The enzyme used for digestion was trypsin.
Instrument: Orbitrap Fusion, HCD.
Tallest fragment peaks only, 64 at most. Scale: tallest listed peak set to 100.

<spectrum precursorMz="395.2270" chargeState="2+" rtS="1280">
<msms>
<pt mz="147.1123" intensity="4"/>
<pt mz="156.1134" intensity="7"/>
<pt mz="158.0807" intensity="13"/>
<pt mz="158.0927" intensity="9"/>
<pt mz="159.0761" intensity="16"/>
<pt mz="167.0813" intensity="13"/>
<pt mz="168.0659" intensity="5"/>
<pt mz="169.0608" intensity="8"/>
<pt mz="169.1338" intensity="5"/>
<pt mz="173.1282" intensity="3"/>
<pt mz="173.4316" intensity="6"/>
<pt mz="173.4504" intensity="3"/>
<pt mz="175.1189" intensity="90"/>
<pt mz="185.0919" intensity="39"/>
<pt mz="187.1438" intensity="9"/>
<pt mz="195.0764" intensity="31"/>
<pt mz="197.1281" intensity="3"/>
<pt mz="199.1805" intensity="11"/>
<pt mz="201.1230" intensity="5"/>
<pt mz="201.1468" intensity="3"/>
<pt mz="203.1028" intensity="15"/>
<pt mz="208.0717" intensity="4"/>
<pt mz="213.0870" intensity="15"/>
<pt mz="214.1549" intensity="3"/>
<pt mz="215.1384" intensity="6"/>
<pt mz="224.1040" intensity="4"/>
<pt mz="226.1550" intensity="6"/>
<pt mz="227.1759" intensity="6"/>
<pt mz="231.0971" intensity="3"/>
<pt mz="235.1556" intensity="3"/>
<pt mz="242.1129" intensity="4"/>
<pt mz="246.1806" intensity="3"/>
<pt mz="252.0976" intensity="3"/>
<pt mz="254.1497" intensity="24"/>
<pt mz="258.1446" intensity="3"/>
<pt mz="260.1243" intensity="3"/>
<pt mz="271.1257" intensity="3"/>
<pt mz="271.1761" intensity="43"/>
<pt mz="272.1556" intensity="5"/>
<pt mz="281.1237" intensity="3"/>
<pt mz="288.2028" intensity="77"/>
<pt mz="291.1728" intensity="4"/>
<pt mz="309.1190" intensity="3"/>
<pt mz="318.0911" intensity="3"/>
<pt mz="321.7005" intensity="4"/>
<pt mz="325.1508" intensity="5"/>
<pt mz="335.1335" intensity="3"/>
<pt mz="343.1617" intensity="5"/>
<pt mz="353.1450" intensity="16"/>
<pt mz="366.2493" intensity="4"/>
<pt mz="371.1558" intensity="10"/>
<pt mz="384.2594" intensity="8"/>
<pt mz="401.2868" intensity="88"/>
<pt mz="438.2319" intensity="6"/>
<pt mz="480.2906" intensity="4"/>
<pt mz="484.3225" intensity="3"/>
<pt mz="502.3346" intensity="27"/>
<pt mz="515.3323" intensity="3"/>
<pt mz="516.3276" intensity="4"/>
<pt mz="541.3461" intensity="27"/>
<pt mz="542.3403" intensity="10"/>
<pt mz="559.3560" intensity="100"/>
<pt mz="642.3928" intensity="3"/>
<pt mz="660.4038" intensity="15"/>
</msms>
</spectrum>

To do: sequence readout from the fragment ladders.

Charge 2+ and m/z 395.2270 put the neutral mass of the precursor at 788.439 Da.

In the y series, reading runs from the C-terminus and begins at water plus a proton (19.018):
y1 175.1189: +156.1011 = R
y2 288.2028: +113.0839 = L/I
y3 401.2868: +113.0840 = L/I
y4 502.3346: +101.0478 = T
y5 559.3560: +57.0214 = G
y6 660.4038: +101.0478 = T
Gap from the last y ion to MH+: 129.04 = E

The match is the peptide ETGTLIR. Its calculated mass is 788.439 Da. Note that the steps do not separate L from I.

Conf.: 99%
Peaks accounted for: y1-NH3 = 158.0927 | internal TG = 159.0761 | y1 = 175.1189 | internal TL-CO = 187.1438 | internal TL-H2O = 197.1281 | internal LI-CO = 199.1805 | a2 = 203.1028 | b2-H2O = 213.0870 | internal TL = 215.1384 | internal LI = 227.1759 | b2 = 231.0971 | a3 = 260.1243 | y2-NH3 = 271.1761 | y2 = 288.2028 | y6-H2O++ = 321.7005 | b4-H2O = 371.1558 | y3-NH3 = 384.2594 | y3 = 401.2868 | y4-H2O = 484.3225 | y4 = 502.3346 | y5-H2O = 541.3461 | y5 = 559.3560 | y6-H2O = 642.3928 | y6 = 660.4038